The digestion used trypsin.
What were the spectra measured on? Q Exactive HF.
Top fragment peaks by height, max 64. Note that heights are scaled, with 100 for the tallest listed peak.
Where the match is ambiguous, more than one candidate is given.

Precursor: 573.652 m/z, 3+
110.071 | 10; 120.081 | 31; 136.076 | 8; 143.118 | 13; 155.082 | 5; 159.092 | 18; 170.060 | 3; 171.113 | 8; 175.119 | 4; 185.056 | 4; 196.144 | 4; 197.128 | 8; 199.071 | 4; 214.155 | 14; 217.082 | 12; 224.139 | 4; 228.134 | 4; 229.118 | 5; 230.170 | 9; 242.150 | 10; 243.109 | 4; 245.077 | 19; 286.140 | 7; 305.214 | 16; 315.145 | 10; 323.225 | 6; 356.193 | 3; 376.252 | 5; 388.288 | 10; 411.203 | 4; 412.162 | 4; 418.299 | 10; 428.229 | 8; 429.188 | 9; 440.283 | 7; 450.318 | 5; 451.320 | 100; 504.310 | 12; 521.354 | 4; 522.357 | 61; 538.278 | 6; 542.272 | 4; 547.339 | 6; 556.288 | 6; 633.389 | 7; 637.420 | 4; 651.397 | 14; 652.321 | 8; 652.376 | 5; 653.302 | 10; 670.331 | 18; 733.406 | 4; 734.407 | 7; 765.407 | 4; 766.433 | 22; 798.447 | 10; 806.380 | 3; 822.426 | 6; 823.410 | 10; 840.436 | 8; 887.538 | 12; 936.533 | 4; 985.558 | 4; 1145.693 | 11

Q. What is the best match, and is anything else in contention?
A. QIWQNLGLDEAK[TMTpro] - almost certain

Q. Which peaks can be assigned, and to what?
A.
y1	451.32
y2	522.36
y3	651.40
y4	766.43
y6	936.53
b2	242.15
b3	428.23
b4	556.29
b5	670.33
b7	840.44
y3-H2O	633.39
b2-H2O	224.14
b3-NH3	411.20
b4-H2O	538.28
b5-H2O	652.32
b5-NH3	653.30
b6-H2O	765.41
b7-H2O	822.43
b7-NH3	823.41
a2	214.16
internal LG-CO	143.12
internal LG	171.11
internal DE-CO	217.08
internal NL	228.13
internal LD	229.12
internal QN	243.11
internal DE	245.08
internal GLD	286.14
internal WQ	315.15
internal QNL	356.19
internal WQN	429.19
internal IWQN	542.27
imm(W)	159.09
whole tag	305.21

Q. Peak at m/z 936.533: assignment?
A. m/z: 936.533 | Ion: y6 | Description: the last 6 residues (GLDEAK), charge 1+

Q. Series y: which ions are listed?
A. y1, y2, y3, y4 and y6.